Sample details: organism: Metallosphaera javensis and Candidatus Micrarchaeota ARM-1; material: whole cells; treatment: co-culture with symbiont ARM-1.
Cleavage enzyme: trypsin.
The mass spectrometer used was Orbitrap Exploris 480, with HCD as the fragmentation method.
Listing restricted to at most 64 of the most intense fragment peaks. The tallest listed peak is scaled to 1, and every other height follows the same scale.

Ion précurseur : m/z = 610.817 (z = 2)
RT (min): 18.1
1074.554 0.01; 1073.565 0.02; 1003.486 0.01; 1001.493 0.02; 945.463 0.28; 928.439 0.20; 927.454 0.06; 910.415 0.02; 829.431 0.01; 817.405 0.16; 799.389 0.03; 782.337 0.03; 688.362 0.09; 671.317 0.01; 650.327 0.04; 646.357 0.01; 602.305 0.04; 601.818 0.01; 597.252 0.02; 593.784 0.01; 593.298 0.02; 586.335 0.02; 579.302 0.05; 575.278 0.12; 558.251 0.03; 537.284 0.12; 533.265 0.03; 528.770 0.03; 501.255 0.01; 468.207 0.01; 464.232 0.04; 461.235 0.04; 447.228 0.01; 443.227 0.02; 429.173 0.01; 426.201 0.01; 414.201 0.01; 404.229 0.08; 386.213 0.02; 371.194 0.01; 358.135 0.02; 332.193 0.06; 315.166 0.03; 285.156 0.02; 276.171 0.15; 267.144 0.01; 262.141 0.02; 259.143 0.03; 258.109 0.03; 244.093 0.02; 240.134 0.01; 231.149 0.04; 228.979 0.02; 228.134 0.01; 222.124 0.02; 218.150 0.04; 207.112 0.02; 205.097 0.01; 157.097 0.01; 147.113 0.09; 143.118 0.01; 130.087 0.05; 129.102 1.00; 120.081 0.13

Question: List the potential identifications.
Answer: FKQEINENAK [0.99]

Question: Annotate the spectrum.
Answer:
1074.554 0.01 [?]; 1073.565 0.02 [y9+]; 1003.486 0.01 [b8+]; 1001.493 0.02 [?]; 945.463 0.28 [y8+]; 928.439 0.20 [y8-NH3+]; 927.454 0.06 [y8-H2O+]; 910.415 0.02 [?]; 829.431 0.01 [?]; 817.405 0.16 [y7+]; 799.389 0.03 [y7-H2O+]; 782.337 0.03 [?]; 688.362 0.09 [y6+]; 671.317 0.01 [?]; 650.327 0.04 [?]; 646.357 0.01 [b5+]; 602.305 0.04 [p-NH3++]; 601.818 0.01 [?]; 597.252 0.02 [?]; 593.784 0.01 [?]; 593.298 0.02 [?]; 586.335 0.02 [?]; 579.302 0.05 [?]; 575.278 0.12 [y5+]; 558.251 0.03 [y5-NH3+]; 537.284 0.12 [y9++]; 533.265 0.03 [?]; 528.770 0.03 [y9-NH3++]; 501.255 0.01 [?]; 468.207 0.01 [?]; 464.232 0.04 [y8-H2O++]; 461.235 0.04 [y4+]; 447.228 0.01 [?]; 443.227 0.02 [y4-H2O+]; 429.173 0.01 [int(NENA)]; 426.201 0.01 [?]; 414.201 0.01 [?]; 404.229 0.08 [b3+]; 386.213 0.02 [?]; 371.194 0.01 [int(QEI)]; 358.135 0.02 [int(NEN)]; 332.193 0.06 [y3+]; 315.166 0.03 [y3-NH3+]; 285.156 0.02 [?]; 276.171 0.15 [b2+]; 267.144 0.01 [?]; 262.141 0.02 [?]; 259.143 0.03 [b2-NH3+]; 258.109 0.03 [int(QE)]; 244.093 0.02 [int(NE)]; 240.134 0.01 [?]; 231.149 0.04 [?]; 228.979 0.02 [?]; 228.134 0.01 [int(IN)]; 222.124 0.02 [?]; 218.150 0.04 [y2+]; 207.112 0.02 [?]; 205.097 0.01 [?]; 157.097 0.01 [?]; 147.113 0.09 [y1+]; 143.118 0.01 [?]; 130.087 0.05 [y1-NH3+]; 129.102 1.00 [y1-H2O+]; 120.081 0.13 [Imm-F]

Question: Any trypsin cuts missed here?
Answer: 1, after K2.

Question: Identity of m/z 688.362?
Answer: Ion: y6+. m/z: 688.362. Corresponds to the last 6 residues (INENAK), charge 1+.